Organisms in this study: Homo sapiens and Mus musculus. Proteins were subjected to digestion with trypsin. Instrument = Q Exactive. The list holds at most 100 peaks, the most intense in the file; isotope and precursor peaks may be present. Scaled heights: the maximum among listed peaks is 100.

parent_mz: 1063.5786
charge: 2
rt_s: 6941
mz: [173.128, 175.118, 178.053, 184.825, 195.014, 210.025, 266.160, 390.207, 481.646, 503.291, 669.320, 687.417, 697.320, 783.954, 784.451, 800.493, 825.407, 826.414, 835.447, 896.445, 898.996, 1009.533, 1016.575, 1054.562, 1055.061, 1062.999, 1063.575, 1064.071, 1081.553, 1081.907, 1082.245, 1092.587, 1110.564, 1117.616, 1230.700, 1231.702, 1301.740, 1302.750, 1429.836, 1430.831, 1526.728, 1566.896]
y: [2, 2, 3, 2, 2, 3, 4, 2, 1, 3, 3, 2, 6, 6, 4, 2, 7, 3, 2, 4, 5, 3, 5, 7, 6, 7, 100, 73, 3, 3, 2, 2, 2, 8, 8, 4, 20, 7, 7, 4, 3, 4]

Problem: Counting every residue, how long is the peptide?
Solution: 19 residues in total.

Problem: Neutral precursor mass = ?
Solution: From (m/z − 1.00728) × 2 we get 2125.143 Da.

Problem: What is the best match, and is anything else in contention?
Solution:
1. SLETEHKALTSEIALLQSR, 99%

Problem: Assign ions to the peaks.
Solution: 1063.575 -> parent 2+, 1064.071 -> parent 2+ isotope, 1301.740 -> y12, 1117.616 -> y10, 1230.700 -> y11, 825.407 -> b7, 1429.836 -> y13, 1054.562 -> parent-H2O 2+, 1302.750 -> y12 isotope, 783.954 -> y14 2+, 697.320 -> b6, 1055.061 -> parent-H2O 2+ isotope, 898.996 -> y16 2+, 1016.575 -> y9, 1430.831 -> y13 isotope, 896.445 -> b8, 266.160 -> int HK, 784.451 -> y14 2+ isotope, 1566.896 -> y14, 1231.702 -> y11 isotope, 1009.533 -> b9, 669.320 -> a6, 826.414 -> b7 isotope, 503.291 -> y4, 687.417 -> y6, 390.207 -> y3, 800.493 -> y7, 1110.564 -> b10, 1092.587 -> b10-H2O, 175.118 -> y1, 173.128 -> a2

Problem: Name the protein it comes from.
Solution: Dolichyl-diphosphooligosaccharide--protein glycosyltransferase subunit 1 (RPN1, P04843, Homo sapiens), residues 518 to 536.

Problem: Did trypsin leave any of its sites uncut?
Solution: Cleavage was missed after K7, for a total of 1.